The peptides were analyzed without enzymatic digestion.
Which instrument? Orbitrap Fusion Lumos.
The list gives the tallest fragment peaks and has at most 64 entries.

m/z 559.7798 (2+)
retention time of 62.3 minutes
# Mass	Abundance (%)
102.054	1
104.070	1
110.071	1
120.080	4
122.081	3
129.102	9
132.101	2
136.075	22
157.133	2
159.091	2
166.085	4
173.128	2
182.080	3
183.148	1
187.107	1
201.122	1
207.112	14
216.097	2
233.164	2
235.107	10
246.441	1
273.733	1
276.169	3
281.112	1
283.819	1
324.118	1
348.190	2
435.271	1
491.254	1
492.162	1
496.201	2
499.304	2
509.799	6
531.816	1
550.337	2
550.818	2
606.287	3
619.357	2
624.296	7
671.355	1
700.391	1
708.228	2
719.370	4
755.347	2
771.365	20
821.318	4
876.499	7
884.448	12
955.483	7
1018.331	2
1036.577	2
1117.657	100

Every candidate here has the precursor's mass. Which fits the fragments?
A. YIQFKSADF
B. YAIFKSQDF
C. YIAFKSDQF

The peptide is YAIFKSQDF (B). The b and y ion matches total 3 for A, 9 for B and 6 for C.

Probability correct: 99%
Assignments: 166.085 (y1), 281.112 (y2), 496.201 (y4), 624.296 (y5), 771.365 (y6), 884.448 (y7), 955.483 (y8), 235.107 (b2), 348.190 (b3), 606.287 (y5-H2O), 207.112 (a2), 120.080 (F immonium), 136.075 (Y immonium)